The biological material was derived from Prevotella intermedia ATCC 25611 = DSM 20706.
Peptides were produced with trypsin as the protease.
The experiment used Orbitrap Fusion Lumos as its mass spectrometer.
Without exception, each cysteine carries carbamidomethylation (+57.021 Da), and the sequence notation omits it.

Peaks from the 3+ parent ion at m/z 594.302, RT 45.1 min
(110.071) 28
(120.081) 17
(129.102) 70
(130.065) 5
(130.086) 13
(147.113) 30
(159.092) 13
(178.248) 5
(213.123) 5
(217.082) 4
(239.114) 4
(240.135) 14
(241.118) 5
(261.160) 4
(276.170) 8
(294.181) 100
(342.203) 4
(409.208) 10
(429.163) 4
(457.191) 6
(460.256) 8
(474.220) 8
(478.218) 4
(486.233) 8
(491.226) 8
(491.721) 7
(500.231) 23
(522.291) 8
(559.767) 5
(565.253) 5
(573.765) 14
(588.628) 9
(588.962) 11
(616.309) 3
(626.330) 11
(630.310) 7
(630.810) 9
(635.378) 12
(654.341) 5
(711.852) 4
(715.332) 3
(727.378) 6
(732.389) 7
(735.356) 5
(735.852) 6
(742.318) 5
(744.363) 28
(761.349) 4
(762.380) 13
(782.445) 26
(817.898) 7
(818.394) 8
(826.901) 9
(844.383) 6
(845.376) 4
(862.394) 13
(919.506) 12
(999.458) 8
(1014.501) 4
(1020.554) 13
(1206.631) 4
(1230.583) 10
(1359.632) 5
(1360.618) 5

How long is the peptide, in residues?
It has 14 residues.

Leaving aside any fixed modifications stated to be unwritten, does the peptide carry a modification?
None.

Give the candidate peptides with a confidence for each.
KETDTWTHFLLDFK - secure, 99%

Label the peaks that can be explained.
imm H at 110.071, imm F at 120.081, y1-H2O at 129.102, y1-NH3 at 130.086, y1 at 147.113, imm W at 159.092, internal TD at 217.082, internal TH at 239.114, b2-H2O at 240.135, b2-NH3 at 241.118, internal FL at 261.160, y2-H2O at 276.170, y2 at 294.181, internal LLD at 342.203, y3 at 409.208, b4-NH3 at 457.191, y7++ at 460.256, b4 at 474.220, b8-H2O++ at 491.226, b8-NH3++ at 491.721, b8++ at 500.231, y4 at 522.291, b9-NH3++ at 565.253, b9++ at 573.765, parent-NH3+++ at 588.628, parent-NH3+++ iso1 at 588.962, b10++ at 630.310, b10++ iso1 at 630.810, y5 at 635.378, y10++ at 654.341, y11++ at 711.852, b12-H2O++ at 735.356, b12-NH3++ at 735.852, b12++ at 744.363, b6 at 761.349, y12++ at 762.380, y6 at 782.445, b13++ at 817.898, y13-NH3++ at 818.394, y13++ at 826.901, b7-H2O at 844.383, b7-NH3 at 845.376, b7 at 862.394, y7 at 919.506, b8 at 999.458, y8 at 1020.554, y9 at 1206.631

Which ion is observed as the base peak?
m/z 294.181 is due to y2, that is, the last 2 residues (FK), charge 1+.

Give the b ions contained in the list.
b4, b6, b7, b8, b9, b10, b12 and b13.